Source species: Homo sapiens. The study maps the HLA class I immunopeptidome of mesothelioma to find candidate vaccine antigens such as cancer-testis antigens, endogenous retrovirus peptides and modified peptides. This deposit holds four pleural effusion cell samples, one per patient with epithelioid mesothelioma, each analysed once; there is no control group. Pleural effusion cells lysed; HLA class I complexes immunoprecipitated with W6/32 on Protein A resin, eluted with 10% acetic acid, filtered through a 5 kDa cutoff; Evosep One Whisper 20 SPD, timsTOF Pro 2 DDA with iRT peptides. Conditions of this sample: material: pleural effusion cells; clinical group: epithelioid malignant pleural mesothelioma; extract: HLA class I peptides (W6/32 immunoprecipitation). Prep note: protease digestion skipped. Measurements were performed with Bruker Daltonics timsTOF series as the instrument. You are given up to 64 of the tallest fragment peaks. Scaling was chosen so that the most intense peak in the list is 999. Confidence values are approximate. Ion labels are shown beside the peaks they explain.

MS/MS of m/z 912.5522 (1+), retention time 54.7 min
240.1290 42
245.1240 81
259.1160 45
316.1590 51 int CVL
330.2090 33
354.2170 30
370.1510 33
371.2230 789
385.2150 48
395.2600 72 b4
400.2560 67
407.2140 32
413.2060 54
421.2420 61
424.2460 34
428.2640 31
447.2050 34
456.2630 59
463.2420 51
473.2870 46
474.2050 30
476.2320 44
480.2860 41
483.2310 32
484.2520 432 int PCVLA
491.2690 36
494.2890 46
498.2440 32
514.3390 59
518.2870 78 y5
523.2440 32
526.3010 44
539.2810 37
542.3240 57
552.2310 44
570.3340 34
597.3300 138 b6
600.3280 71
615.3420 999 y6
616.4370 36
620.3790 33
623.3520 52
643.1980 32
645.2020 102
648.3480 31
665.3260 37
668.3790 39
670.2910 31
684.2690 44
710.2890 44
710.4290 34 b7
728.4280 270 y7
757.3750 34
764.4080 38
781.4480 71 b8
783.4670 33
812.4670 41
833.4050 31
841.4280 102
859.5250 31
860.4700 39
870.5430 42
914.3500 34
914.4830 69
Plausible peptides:
- ALLPCVLAL - 99%
Modified residues: none | Elemental formula: C43H77N9O10S | Calculated mass: 911.5514 Da | Precursor error: -7.1 ppm | Matched intensity: 40% | Bonds covered: 6 of 8 | Neutral mass: 911.545 Da